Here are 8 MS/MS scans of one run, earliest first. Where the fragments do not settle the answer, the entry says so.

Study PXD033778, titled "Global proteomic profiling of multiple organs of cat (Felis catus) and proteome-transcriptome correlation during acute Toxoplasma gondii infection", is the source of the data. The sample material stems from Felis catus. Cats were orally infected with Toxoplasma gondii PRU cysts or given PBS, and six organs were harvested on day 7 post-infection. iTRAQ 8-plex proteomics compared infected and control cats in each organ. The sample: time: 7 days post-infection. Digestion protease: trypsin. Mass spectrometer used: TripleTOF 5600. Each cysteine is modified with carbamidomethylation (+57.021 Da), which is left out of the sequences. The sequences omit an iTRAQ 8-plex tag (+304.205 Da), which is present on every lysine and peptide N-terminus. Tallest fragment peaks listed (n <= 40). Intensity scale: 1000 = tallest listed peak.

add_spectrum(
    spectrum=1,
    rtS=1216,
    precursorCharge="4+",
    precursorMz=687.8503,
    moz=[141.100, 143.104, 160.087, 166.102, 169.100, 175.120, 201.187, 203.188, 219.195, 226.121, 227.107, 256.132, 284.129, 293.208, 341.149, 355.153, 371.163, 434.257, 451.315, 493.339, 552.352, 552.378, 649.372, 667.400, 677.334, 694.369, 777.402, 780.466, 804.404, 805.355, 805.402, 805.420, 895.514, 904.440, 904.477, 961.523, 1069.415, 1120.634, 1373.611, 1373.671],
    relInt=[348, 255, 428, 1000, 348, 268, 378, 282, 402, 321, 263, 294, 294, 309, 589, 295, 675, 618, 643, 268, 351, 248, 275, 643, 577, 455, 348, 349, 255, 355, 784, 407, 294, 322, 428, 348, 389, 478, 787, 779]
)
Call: EENQVGPEAPASDPQDLDTK - very likely
From protein: Paralemmin-1 (PALM, A0ABI8A3Z7)
Protein positions: 409-428
Organism: Felis catus
Order taken from the database: E2-N3, G6-D13, P14-Q15, D18-T19
Peaks accounted for: int PAS = 256.132, int DPQ = 341.149, b1+ = 434.257, y1+ = 451.315, y3-H2O+ = 649.372, y3+ = 667.400, b3+ = 677.334, a4+ = 777.402, y4+ = 780.466, b4+ = 805.402, y5+ = 895.514, b5+ = 904.477, y7+ = 1120.634

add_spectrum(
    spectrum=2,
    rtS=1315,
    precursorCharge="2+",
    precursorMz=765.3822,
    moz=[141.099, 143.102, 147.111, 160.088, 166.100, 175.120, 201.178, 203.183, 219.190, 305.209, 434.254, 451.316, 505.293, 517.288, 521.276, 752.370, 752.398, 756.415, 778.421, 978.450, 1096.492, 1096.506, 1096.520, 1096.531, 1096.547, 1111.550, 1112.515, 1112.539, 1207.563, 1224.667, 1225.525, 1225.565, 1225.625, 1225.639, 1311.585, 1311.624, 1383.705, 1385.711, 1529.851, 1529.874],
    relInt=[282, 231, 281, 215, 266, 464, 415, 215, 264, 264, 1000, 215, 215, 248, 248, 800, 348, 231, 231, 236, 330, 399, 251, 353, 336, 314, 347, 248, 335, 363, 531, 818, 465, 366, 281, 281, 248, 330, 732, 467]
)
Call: EAASDMSPYVR - very likely
From protein: AP-3 complex subunit beta (AP3B2, A0ABI8A451)
Protein positions: 226-236
Organism: Felis catus
Order taken from the database: A3-D5, M6-V10
Peaks accounted for: y1+ = 175.120, b1+ = 434.254, b2+ = 505.293, y6+ = 752.370, b7-H2O+ = 978.450, y10+ = 1096.506

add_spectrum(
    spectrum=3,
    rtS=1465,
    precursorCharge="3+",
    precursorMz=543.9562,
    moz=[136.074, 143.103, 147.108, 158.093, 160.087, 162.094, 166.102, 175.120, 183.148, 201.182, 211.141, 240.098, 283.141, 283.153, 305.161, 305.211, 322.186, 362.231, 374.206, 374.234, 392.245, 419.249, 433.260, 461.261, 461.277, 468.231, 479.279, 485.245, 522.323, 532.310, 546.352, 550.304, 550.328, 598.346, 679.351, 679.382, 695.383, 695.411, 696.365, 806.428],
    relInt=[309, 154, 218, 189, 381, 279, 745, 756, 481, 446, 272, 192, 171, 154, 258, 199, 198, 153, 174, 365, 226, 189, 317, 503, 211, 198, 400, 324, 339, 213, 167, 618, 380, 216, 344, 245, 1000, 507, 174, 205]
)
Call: SSAEQQPIYFR - near certain
From protein: Autophagy related 2A (ATG2A, A0ABI8AQV9)
Protein positions: 1683-1693
Organism: Felis catus
Order taken from the database: none
Peaks accounted for: imm(Y) = 136.074, y1-NH3+ = 158.093, y1+ = 175.120, int PI-CO = 183.148, int PI = 211.141, y2-NH3+ = 305.161, tag ion = 305.211, y2+ = 322.186, int PIY = 374.206, b1+ = 392.245, b2-H2O+ = 461.261, y3-NH3+ = 468.231, b2+ = 479.279, y3+ = 485.245, a3+ = 522.323, b3-H2O+ = 532.310, b3+ = 550.304, y4+ = 598.346, b4+ = 679.351, y5+ = 695.383, y6-NH3+ = 806.428

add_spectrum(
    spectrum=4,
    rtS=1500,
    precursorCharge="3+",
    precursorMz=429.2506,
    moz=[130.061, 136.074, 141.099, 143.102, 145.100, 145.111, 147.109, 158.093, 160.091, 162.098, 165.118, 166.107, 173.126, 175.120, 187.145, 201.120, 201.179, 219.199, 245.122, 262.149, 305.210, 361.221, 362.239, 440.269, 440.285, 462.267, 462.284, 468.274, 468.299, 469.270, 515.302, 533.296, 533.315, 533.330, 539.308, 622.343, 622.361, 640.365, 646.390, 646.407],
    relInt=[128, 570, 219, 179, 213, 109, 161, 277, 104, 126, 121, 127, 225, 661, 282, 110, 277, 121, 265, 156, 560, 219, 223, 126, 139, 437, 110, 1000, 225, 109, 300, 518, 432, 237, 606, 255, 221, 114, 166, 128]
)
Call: YATLATVSR - near certain
From protein: AAA+ ATPase domain-containing protein (DYNC1H1, A0ABI7XU61)
Protein positions: 2350-2358
Organism: Felis catus
Order taken from the database: none
Peaks accounted for: imm(Y) = 136.074, y1-NH3+ = 158.093, y1+ = 175.120, y2-NH3+ = 245.122, y2+ = 262.149, tag ion = 305.210, y3+ = 361.221, a1+ = 440.285, y4+ = 462.267, b1+ = 468.274, y5-H2O+ = 515.302, y5+ = 533.296, b2+ = 539.308, b3-H2O+ = 622.343, b3+ = 640.365, y6+ = 646.390

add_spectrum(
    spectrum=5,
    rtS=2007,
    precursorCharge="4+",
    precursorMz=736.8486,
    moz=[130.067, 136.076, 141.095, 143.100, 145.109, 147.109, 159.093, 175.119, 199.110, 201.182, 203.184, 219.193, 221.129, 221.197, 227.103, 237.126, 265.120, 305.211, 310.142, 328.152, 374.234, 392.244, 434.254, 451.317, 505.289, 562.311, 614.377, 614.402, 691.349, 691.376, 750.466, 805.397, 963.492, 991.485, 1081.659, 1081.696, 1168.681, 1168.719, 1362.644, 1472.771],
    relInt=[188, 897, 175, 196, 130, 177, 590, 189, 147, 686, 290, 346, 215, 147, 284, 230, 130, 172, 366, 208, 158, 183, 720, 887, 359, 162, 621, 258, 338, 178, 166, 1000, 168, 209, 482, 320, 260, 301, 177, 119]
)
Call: EAGENWQENPETYEDSFYK - near certain
From protein: VWFA domain-containing protein (CACNA2D1, A0ABI7YA92)
Protein positions: 747-765
Organism: Felis catus
Order taken from the database: Q7-N9, P10-E14, D15-F17
Peaks accounted for: imm(Y) = 136.076, imm(W) = 159.093, int PE = 227.103, tag ion = 305.211, b1+ = 434.254, y1+ = 451.317, b2+ = 505.289, b3+ = 562.311, y2+ = 614.377, b4+ = 691.349, b5+ = 805.397, y5+ = 963.492, b6+ = 991.485, b9+ = 1362.644

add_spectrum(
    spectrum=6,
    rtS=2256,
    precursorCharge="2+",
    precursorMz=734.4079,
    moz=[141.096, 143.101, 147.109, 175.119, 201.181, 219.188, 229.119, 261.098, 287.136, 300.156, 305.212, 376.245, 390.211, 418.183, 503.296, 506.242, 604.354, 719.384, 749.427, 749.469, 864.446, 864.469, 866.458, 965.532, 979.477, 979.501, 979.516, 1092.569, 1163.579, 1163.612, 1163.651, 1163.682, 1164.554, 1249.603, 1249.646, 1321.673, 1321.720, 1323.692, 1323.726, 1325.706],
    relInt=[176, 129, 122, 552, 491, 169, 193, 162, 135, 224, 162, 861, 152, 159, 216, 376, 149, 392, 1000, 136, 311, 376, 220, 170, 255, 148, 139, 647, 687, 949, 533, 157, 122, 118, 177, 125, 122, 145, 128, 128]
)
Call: ALDDFVLGSAR - near certain
From protein: PRA1 family protein (A0ABI7W3J2)
Protein positions: 11-21
Organism: Felis catus
Order taken from the database: G8-A10
Peaks accounted for: y1+ = 175.119, int LD = 229.119, tag ion = 305.212, b1+ = 376.245, y4+ = 390.211, y5+ = 503.296, b3+ = 604.354, b4+ = 719.384, y7+ = 749.427, y8+ = 864.446, b5+ = 866.458, b6+ = 965.532, y9+ = 979.477, y10+ = 1092.569

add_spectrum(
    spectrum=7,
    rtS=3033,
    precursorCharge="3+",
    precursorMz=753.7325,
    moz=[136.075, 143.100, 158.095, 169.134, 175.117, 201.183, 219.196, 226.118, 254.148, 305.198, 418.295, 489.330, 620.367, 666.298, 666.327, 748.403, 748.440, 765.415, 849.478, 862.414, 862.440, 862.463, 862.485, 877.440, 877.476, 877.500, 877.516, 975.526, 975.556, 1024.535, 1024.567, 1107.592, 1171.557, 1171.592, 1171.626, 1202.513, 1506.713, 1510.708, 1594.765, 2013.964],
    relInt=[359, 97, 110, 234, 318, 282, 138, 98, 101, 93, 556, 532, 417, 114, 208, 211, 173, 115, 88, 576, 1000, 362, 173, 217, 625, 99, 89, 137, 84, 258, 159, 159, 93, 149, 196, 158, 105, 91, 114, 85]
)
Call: LAMQEFM[Oxidation]ILPVGAESFR - near certain
From protein: phosphopyruvate hydratase (ENO2, A0ABI7YLD6)
Protein positions: 196-212
Organism: Felis catus
Order taken from the database: P10-V11, G12-F16
Peaks accounted for: y1-NH3+ = 158.095, y1+ = 175.117, int PVG = 254.148, b1+ = 418.295, b2+ = 489.330, b3+ = 620.367, y6+ = 666.327, b4+ = 748.440, a5+ = 849.478, y8+ = 862.440, b5+ = 877.476, y9+ = 975.526, b6+ = 1024.535, b7+ = 1171.592

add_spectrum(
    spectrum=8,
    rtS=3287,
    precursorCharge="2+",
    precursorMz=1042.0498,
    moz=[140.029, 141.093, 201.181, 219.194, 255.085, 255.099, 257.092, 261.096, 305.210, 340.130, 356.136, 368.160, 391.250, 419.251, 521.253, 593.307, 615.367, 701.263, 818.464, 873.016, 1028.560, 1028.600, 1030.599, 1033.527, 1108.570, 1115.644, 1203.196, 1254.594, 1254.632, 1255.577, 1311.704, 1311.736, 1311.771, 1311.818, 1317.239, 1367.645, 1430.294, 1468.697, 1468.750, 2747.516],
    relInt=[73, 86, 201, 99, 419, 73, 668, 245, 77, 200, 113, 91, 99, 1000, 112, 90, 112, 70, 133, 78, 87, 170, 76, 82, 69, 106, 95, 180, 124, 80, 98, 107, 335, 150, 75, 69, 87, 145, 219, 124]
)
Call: NPVTIFSLATNEMWR - toss-up
Peaks accounted for: b1+ = 419.251, b3+ = 615.367, parent-NH3++ = 1033.527, y10+ = 1254.594, y12+ = 1468.750